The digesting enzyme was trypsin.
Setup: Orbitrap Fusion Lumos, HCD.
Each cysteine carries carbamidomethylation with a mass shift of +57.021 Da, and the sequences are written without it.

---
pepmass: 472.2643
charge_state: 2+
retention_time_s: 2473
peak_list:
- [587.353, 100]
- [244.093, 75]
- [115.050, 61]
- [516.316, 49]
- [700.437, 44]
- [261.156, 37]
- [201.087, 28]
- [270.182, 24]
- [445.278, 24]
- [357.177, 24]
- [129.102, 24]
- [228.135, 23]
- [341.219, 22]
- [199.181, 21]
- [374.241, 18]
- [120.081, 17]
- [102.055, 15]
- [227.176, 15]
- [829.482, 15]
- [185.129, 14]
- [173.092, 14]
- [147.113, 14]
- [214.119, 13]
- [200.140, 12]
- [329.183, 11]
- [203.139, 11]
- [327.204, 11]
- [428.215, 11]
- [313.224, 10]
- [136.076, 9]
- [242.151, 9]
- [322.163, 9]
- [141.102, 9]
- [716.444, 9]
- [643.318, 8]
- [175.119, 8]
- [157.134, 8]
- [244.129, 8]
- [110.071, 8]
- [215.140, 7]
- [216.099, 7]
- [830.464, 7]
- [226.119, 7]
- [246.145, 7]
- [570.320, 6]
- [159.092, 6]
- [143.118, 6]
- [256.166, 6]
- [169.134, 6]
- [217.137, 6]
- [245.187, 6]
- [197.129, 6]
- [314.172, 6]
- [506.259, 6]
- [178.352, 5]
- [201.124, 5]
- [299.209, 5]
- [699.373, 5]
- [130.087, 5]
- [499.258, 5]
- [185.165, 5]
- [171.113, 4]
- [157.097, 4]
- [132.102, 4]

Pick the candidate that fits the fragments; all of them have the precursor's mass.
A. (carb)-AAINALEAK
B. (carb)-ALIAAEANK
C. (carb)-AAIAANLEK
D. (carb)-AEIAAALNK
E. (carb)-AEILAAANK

D, namely (carb)-AEIAAALNK.

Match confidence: 0.90
Marked peaks: 147.11 [y1], 261.16 [y2], 374.24 [y3], 445.28 [y4], 516.32 [y5], 587.35 [y6], 700.44 [y7], 829.48 [y8], 115.05 [b1], 244.09 [b2], 357.18 [b3], 428.22 [b4], 499.26 [b5], 129.10 [y1-H2O], 130.09 [y1-NH3], 244.13 [y2-NH3], 570.32 [y6-NH3], 216.10 [a2], 329.18 [a3], 157.13 [int IA-CO], 185.13 [int IA], 200.14 [int LN-CO], 214.12 [int AAA], 228.14 [int LN], 256.17 [int IAA], 314.17 [int EIA], 327.20 [int IAAA], 102.06 [imm E]